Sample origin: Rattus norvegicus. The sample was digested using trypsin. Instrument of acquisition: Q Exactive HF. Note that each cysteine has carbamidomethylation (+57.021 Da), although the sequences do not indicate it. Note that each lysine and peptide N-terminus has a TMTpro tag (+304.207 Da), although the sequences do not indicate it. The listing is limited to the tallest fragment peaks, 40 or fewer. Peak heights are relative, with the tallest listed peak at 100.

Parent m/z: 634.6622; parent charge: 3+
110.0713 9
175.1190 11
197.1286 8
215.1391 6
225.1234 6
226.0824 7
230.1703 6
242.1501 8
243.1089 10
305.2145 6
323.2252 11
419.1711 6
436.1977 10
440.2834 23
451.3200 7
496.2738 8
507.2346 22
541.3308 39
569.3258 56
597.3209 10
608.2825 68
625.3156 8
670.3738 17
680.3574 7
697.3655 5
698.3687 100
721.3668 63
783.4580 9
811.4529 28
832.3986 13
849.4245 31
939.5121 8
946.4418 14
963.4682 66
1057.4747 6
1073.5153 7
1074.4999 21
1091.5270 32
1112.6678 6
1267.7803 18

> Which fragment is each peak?
m/z 175.1190: y1 +R
m/z 436.1977: y3 +CT
m/z 507.2346: y4 +A
m/z 608.2825: y5 +T
m/z 721.3668: y6 +L
m/z 849.4245: y7 +Q
m/z 963.4682: y8 +N
m/z 1091.5270: y9 +Q
m/z 569.3258: b2 +TY
m/z 698.3687: b3 +E
m/z 811.4529: b4 +L
m/z 939.5121: b5 +Q
m/z 419.1711: y3-NH3
m/z 832.3986: y7-NH3
m/z 946.4418: y8-NH3
m/z 1073.5153: y9-H2O
m/z 1074.4999: y9-NH3
m/z 680.3574: b3-H2O
m/z 541.3308: a2
m/z 670.3738: a3
m/z 783.4580: a4
m/z 197.1286: internal LT-H2O
m/z 215.1391: internal LT
m/z 242.1501: internal LQ
m/z 243.1089: internal QN
m/z 305.2145: whole tag

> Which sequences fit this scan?
TYELQNQLTACTR
Conf.: confident

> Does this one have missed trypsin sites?
None.

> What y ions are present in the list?
y1, y3, y4, y5, y6, y7, y8 and y9.

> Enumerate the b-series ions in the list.
b2, b3, b4 and b5.

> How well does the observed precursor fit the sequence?
Calculation gives m/z 634.6619, hence an error of +0.5 ppm.